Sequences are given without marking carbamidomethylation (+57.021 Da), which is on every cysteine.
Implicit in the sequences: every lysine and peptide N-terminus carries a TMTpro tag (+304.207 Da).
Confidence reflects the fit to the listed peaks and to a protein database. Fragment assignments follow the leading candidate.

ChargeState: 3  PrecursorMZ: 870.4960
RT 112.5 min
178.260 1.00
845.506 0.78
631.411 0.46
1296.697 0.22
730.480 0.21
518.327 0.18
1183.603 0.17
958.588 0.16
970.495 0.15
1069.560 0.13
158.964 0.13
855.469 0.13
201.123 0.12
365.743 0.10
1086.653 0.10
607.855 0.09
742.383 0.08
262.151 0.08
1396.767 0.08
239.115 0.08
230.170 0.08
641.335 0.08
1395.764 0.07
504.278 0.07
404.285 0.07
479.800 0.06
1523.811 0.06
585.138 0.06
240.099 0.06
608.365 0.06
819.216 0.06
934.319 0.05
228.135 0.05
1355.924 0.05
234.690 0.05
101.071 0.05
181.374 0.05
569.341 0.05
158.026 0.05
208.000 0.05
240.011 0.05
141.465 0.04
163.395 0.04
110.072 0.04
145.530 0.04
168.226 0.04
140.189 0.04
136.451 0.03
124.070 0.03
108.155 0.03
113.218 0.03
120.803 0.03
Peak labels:
| m/z | ion |
|---|---|
| 262.15 | y2+ |
| 504.28 | y4+ |
| 641.34 | y5+ |
| 742.38 | y6+ |
| 855.47 | y7+ |
| 970.50 | y8+ |
| 1069.56 | y9+ |
| 1183.60 | y10+ |
| 1296.70 | y11+ |
| 1395.76 | y12+ |
| 1523.81 | y13+ |
| 404.29 | b1+ |
| 518.33 | b2+ |
| 631.41 | b3+ |
| 730.48 | b4+ |
| 845.51 | b5+ |
| 958.59 | b6+ |
| 1086.65 | b7+ |
| 228.14 | internal-NI |
| 239.12 | internal-TH |
| 101.07 | imm(Q) |
| 110.07 | imm(H) |
| 1396.77 | y12+ iso1 |
Suggested sequence: VNIVDLQQVINVDLTHIESR
Reliability: confident
PTMs: only the fixed ones
Molecular formula: C108[13C]7H194N30[15N]2O36
Calculated monoisotopic mass: 2608.4509 Da
Cleavages seen: 17 of 19
Protein match: E3 UFM1-protein ligase 1 (Ufl1, Q8CCJ3)

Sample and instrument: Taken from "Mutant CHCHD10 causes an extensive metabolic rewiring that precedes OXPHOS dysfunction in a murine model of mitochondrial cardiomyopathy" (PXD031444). The sample was taken from Mus musculus. Recorded for this sample: material: heart. For digestion, trypsin was used. For these measurements the instrument was Orbitrap Fusion Lumos and fragmentation was done by HCD.